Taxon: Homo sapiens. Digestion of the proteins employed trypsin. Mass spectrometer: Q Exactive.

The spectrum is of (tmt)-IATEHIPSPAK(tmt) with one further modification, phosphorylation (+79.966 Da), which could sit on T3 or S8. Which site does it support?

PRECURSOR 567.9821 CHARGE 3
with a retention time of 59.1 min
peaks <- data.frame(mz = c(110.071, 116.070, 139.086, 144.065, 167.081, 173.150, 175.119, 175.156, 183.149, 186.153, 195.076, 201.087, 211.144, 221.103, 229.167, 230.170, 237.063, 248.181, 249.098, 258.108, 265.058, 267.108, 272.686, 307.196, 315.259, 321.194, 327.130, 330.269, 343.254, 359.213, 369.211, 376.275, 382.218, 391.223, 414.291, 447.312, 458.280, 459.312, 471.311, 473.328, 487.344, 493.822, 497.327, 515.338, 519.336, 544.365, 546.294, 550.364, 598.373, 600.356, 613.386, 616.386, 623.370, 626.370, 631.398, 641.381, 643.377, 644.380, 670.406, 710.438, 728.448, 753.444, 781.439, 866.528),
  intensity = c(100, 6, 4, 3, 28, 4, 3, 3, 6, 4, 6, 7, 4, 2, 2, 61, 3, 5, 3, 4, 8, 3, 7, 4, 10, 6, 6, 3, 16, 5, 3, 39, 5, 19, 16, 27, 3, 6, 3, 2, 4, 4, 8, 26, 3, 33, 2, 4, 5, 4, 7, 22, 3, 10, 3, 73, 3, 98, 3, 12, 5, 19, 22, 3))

The ions b3 at 515.338, b4 at 644.380 and b5 at 781.439 fit S8 and not T3. S8 is the site: (tmt)-IATEHIPS(ph)PAK(tmt).

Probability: 99%
Annotation:
* 110.071 = imm. H
* 183.149 = IP-CO internal
* 211.144 = IP internal
* 230.170 = tag ion
* 237.063 = PS(ph)-CO internal
* 249.098 = EH-H2O internal
* 265.058 = PS(ph) internal
* 267.108 = EH internal
* 272.686 = y3(2+)
* 307.196 = y4-H3PO4(2+)
* 315.259 = a1
* 343.254 = b1
* 376.275 = y1
* 382.218 = b5-H2O(2+)
* 391.223 = b5(2+)
* 414.291 = b2
* 447.312 = y2
* 487.344 = a3
* 497.327 = b3-H2O
* 515.338 = b3
* 544.365 = y3
* 613.386 = y4-H3PO4
* 616.386 = a4
* 626.370 = b4-H2O
* 644.380 = b4
* 710.438 = y5-H3PO4
* 753.444 = a5
* 781.439 = b5